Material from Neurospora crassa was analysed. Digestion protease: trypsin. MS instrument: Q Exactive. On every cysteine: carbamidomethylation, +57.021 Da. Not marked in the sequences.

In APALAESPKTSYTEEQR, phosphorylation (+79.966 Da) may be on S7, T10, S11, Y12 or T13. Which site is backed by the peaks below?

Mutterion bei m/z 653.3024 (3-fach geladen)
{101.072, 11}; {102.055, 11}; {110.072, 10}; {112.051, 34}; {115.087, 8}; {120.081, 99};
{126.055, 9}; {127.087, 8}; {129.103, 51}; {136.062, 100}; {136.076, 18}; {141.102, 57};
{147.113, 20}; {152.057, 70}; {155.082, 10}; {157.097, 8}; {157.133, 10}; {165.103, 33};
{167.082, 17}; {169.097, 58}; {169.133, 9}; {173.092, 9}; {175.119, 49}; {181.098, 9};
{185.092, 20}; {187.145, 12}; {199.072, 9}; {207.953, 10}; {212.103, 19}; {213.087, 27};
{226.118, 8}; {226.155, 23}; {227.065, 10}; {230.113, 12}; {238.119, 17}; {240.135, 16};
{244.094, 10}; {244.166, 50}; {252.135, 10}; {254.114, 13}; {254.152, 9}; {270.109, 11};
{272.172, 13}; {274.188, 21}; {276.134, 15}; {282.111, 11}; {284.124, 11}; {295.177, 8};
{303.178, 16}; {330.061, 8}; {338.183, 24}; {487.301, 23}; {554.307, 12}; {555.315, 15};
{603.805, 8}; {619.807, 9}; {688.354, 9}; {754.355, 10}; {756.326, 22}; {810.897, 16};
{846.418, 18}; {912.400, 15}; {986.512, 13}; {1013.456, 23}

The site of modification is S7; the peptide is APALAES[+79.9663]PKTSYTEEQR. The fragment evidence, y10^2 at 619.807 and y8 at 1013.456, agrees with S7 but not with T10. Take y10^2 at 619.807, y7 at 912.400 and y8 at 1013.456: this evidence fits S7 and not S11. Agreement with y10^2 at 619.807, y7 at 912.400 and y8 at 1013.456 is found for S7 but not for Y12.

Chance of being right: 99%
Fragment annotation:
- imm. Q, 101.07
- imm. E, 102.06
- imm. Y, 136.08
- a2, 141.10
- b2, 169.10
- y1, 175.12
- b3, 240.14
- y2, 303.18
- y10^2, 619.81
- y13-H3PO4^2, 754.36
- y14-H3PO4^2, 810.90
- y15-H3PO4^2, 846.42
- y7, 912.40
- y8, 1013.46